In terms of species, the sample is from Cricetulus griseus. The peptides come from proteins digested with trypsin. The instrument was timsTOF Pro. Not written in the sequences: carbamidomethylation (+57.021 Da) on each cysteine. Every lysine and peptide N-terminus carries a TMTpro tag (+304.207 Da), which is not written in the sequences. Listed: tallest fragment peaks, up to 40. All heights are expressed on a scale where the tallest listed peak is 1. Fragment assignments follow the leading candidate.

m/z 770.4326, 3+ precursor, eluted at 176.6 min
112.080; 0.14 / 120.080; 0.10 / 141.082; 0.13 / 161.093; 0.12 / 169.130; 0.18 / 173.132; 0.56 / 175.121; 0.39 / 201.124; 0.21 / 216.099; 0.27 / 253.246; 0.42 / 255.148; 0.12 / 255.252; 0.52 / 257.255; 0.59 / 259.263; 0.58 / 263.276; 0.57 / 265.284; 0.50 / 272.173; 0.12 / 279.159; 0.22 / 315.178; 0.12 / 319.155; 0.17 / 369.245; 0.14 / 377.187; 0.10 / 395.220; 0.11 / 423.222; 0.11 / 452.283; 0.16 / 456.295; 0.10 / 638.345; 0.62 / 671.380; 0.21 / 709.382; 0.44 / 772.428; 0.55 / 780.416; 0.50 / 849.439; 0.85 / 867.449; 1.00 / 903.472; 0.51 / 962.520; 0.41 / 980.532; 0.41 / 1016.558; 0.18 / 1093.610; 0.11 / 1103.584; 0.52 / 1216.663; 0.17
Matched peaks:
m/z 120.080: imm F
m/z 175.121: y(1)
m/z 201.124: internal-SL
m/z 216.099: internal-SQ
m/z 255.148: y(2)-NH3
m/z 272.173: y(2)
m/z 452.283: b(1)
m/z 456.295: y(4)
m/z 638.345: b(3)
m/z 671.380: y(6)
m/z 709.382: b(4)
m/z 772.428: y(7)
m/z 780.416: b(5)
m/z 849.439: b(6)-H2O
m/z 867.449: b(6)
m/z 903.472: y(8)
m/z 962.520: b(7)-H2O
m/z 980.532: b(7)
m/z 1016.558: y(9)
m/z 1093.610: b(8)
m/z 1103.584: y(10)
m/z 1216.663: y(11)
Top candidate: FADAASLLLSLMTSQIAPR (high, 99%)
Elemental formula: C97[13C]7H174N24[15N]2O30S; Precursor error: -1.1 ppm; Backbone bonds with an ion: 15 of 18; Residues the ladder does not order: A2-D3, S14-Q15, I16-A17